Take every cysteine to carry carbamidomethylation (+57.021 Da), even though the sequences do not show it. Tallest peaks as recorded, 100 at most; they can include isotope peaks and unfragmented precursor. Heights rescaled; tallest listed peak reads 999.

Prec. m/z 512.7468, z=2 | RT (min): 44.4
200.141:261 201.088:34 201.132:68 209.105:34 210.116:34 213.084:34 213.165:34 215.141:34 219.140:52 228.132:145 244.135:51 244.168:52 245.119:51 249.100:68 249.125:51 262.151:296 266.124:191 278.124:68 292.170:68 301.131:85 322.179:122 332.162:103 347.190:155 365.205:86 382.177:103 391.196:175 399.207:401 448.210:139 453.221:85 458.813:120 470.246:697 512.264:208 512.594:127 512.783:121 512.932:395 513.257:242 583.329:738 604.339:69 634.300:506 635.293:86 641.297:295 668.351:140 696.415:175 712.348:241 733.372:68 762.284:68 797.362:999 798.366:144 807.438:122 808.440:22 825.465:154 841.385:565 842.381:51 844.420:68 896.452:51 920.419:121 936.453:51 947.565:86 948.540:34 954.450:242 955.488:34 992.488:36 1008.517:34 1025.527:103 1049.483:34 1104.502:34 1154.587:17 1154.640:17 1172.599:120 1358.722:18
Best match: NLYWADSR (probable, 90%)
Modifications: none | Mass error: +1.6 ppm | Explained intensity: 26% | Precursor neutral mass: 1023.479 Da | Stretches of unproven order: N1-L2, A5-D6, S7-R8
Annotated peaks: y6 (797.36); y5 (634.30); y2 (262.15); a2 (200.14); b3 (391.20); b2 (228.13); y6 13C (798.37); y4 (448.21); y2-H2O (244.14); y2-NH3 (245.12)

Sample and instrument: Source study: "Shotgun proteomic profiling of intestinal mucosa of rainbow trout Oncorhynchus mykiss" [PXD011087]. The sample analysed here came from Oncorhynchus mykiss. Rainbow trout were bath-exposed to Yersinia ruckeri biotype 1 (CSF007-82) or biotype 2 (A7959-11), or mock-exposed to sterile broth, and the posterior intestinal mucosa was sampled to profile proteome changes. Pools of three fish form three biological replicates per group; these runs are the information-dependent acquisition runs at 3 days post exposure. Recorded for this sample: material: posterior intestinal mucosa; treatment: Yersinia ruckeri biotype 2 (A7959-11) bath exposure; time: 3 days post exposure; extract: FASP tryptic digest. The peptides come from proteins digested with trypsin. Note that the instrument was TripleTOF 5600.